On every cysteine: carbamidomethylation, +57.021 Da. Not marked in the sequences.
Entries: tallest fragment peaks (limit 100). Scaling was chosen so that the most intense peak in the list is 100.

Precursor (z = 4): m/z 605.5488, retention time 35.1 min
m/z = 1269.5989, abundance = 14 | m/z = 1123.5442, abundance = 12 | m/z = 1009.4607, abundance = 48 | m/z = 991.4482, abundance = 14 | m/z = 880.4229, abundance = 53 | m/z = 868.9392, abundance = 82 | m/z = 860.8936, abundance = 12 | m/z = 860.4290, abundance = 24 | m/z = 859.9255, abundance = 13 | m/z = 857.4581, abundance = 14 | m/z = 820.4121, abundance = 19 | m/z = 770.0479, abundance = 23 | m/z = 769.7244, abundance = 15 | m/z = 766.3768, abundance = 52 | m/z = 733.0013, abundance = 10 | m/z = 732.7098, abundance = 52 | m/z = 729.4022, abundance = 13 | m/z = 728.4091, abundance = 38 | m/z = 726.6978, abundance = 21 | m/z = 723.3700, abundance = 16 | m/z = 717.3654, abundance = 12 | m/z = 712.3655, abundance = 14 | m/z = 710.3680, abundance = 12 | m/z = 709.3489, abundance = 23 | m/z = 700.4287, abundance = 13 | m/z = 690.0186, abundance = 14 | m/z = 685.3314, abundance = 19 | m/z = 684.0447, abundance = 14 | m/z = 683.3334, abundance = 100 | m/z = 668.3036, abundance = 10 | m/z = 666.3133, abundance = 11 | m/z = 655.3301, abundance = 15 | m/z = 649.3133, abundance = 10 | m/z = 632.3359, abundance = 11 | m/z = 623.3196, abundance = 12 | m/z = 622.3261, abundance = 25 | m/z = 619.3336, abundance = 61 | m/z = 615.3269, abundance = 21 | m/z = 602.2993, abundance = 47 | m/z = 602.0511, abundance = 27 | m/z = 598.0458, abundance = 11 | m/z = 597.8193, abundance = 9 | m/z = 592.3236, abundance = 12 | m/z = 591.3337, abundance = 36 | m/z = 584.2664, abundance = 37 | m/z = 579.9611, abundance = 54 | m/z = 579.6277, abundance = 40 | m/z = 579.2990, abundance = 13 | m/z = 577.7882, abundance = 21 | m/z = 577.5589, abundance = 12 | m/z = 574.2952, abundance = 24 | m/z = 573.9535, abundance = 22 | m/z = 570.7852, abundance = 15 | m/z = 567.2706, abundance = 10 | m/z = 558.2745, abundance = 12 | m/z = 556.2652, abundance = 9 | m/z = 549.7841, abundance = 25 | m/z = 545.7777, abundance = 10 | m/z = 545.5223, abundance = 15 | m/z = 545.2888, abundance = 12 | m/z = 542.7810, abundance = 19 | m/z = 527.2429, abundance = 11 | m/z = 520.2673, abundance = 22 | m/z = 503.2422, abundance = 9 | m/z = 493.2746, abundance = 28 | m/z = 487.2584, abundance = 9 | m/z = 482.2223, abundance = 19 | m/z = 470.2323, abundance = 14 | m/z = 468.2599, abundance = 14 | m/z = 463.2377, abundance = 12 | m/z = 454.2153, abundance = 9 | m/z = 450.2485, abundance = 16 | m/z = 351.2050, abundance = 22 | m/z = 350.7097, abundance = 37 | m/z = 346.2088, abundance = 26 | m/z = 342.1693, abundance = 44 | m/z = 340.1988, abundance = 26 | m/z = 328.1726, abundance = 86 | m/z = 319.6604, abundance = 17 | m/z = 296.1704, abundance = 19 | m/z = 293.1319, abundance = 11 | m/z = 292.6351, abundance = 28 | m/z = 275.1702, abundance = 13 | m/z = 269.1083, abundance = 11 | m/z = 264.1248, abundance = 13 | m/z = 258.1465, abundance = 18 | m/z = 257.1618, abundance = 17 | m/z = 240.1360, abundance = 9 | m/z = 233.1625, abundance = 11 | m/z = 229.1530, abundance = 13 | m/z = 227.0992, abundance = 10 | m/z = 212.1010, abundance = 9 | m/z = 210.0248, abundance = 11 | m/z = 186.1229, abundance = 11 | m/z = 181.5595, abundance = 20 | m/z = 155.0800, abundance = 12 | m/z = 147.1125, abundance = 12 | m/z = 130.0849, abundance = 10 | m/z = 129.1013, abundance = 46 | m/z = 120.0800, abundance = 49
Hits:
1. KGM(+15.99)HGGVPGGKQFIENGSEFAQK - 98%
Mods: oxidation on M3
Chemical formula: C105H163N31O33S
Monoisotopic mass: 2418.1750 Da
Precursor mass error: -3.7 ppm
Share of listed intensity explained: 50%
Source protein: Extracellular glycoprotein lacritin (LACRT, Q9GZZ8)
Species: Homo sapiens
Neutral mass: 2418.166 Da
Order taken from the database: K1-G2, M3-G5, G9-Q12, F13-I14
Fragment ions: 120.08 immonium F; 129.10 y1-18; 130.08 y1-17; 147.11 y1; 186.12 b2; 227.10 b4-17(2+); 257.16 y2-18; 258.15 y2-17; 264.12 b5(2+); 275.17 y2; 292.64 b6(2+); 340.20 PGGK internal; 342.17 b7(2+); 346.21 y3; 468.26 PGGKQ internal; 493.27 y4; 520.27 b6-64; 527.24 b5; 556.27 a6; 579.63 y16(3+); 579.96 y16(3+) 13C; 584.27 b6; 615.33 PGGKQF internal; 619.33 b7-64; 622.33 y5; 666.31 b7-17; 683.33 b7; 709.35 y6; 766.38 y7; 820.41 y15(2+); 859.93 y16-18(2+); 860.43 y16-17(2+); 868.94 y16(2+); 880.42 y8; 991.45 y9-18; 1009.46 y9; 1269.60 y11

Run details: The sample under study is from Homo sapiens. Conditions of this sample: material: tear fluid; extract: endogenous peptides (10 kDa filtrate). The analysis was done without digesting the sample with a protease. Spectra were acquired by HCD fragmentation; the instrument was Orbitrap Eclipse.